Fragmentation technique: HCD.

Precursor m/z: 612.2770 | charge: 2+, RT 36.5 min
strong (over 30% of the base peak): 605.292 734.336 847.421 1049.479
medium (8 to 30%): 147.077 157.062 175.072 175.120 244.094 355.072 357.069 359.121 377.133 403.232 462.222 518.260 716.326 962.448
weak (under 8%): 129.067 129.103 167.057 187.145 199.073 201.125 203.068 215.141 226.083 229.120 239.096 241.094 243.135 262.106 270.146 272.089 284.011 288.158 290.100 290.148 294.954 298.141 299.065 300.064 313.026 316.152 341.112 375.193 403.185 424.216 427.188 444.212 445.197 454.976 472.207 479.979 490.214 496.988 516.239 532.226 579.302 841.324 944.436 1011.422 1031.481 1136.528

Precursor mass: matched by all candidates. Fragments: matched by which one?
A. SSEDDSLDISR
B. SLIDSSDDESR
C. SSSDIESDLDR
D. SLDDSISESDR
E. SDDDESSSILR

Answer: C
The counts of b and y ions that match are 4 for A, 3 for B, 14 for C, 5 for D and 3 for E.

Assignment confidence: very strong
Fragment annotation:
mz,ion
147.077,a2
157.062,b2-H2O
175.072,b2
175.120,y1
201.125,int(DI-CO)
203.068,int(SD)
215.141,int(IE-CO)
229.120,int(DI)
243.135,int(IE)
244.094,b3-H2O
262.106,b3
272.089,int(SSD-H2O)
290.100,int(SSD)
290.148,y2
298.141,int(SDI-H2O)
316.152,int(SDI)
359.121,b4-H2O
377.133,b4
403.185,int(SSDI)
403.232,y3
424.216,y7++
445.197,int(SDIE)
462.222,a5
472.207,b5-H2O
490.214,b5
516.239,y9-H2O++
518.260,y4
605.292,y5
716.326,y6-H2O
734.336,y6
847.421,y7
944.436,y8-H2O
962.448,y8
1049.479,y9